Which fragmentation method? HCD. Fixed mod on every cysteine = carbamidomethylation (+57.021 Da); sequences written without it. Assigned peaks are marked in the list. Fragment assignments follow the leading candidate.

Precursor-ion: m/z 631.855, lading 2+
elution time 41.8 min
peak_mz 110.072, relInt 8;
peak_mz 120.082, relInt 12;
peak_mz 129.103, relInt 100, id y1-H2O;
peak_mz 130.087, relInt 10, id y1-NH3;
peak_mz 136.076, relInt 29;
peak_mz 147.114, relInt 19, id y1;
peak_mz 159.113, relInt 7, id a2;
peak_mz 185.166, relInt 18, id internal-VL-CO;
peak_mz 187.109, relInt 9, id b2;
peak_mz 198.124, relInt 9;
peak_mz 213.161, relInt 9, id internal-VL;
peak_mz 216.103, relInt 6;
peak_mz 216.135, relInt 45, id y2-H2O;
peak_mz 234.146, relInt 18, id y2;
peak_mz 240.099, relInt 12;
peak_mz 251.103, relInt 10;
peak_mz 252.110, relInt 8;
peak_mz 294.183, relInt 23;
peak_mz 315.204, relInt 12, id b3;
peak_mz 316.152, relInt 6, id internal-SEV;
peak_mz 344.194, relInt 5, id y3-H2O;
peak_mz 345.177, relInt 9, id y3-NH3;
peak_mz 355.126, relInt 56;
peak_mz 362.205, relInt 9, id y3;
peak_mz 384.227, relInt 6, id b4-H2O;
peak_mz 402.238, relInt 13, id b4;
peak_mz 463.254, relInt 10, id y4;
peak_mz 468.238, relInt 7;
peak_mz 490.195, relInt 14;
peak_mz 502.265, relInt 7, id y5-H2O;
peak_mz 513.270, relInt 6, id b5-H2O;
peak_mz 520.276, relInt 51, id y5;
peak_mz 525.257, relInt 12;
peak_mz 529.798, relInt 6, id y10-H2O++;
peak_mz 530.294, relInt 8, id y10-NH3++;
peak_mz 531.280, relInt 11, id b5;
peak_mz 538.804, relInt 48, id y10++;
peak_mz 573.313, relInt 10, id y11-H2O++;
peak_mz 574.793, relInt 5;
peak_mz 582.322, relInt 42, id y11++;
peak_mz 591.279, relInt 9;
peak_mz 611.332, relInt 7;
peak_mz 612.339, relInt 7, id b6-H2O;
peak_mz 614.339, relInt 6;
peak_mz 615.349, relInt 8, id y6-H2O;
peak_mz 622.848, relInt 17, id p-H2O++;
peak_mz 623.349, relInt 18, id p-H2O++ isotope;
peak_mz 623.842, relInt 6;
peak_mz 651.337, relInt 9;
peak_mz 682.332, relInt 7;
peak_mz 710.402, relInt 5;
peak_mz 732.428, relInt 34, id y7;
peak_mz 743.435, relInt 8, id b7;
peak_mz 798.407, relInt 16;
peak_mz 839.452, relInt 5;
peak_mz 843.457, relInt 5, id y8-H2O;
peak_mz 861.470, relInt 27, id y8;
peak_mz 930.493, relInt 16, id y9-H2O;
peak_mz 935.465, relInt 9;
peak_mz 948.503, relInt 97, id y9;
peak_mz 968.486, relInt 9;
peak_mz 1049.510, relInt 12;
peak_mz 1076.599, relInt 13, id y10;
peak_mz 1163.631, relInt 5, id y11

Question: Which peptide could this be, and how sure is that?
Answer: VSKSEVLGTQSK
Chance of being right: 0.99
Close rivals: nothing close

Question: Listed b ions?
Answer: b2, b3, b4, b5 and b7.

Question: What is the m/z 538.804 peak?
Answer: The peak at m/z 538.804 is the ion y10++, which here means the last 10 residues (KSEVLGTQSK), charge 2+.

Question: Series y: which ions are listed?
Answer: y1, y2, y3, y4, y5, y7, y8, y9, y10 and y11.